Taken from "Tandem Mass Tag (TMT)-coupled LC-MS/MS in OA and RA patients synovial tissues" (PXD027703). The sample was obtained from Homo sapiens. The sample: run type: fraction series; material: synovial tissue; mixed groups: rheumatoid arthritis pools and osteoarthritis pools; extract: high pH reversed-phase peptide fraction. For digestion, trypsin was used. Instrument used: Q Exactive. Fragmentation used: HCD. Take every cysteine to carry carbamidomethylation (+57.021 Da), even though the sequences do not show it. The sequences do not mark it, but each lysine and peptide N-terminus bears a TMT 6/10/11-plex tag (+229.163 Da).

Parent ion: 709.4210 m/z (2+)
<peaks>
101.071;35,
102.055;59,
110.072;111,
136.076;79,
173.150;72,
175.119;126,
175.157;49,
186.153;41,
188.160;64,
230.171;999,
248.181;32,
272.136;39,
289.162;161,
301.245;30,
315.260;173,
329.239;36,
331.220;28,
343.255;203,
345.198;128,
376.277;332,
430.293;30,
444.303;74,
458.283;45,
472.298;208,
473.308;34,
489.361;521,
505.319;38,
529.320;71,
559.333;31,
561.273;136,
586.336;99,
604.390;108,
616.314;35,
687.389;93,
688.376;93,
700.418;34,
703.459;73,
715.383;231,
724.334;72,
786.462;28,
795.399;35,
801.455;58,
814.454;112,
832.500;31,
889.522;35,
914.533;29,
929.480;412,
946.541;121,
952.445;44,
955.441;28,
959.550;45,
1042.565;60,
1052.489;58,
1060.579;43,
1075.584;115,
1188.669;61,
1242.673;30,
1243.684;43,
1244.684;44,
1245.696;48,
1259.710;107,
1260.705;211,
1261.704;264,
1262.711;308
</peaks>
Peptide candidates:
  LEGGEVDLK	0.99
Modifications: only the fixed ones
Formula: C57[13C]8H110N12[15N]2O20
Theoretical neutral mass: 1416.8230 Da
Error: +3.1 ppm
Intensity explained: 58%
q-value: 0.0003
Source protein: Neuroblast differentiation-associated protein AHNAK (AHNAK, Q09666)
Ion assignments: 376.28 is y1; 489.36 is y2; 604.39 is y3; 703.46 is y4; 832.50 is y5; 889.52 is y6; 946.54 is y7; 1075.58 is y8; 343.26 is b1; 472.30 is b2; 529.32 is b3; 586.34 is b4; 715.38 is b5; 814.45 is b6; 929.48 is b7; 1042.57 is b8; 315.26 is a1; 444.30 is a2; 687.39 is a5; 786.46 is a6; 700.42 is precursor-H2O++; 102.06 is imm E; 230.17 is tag ion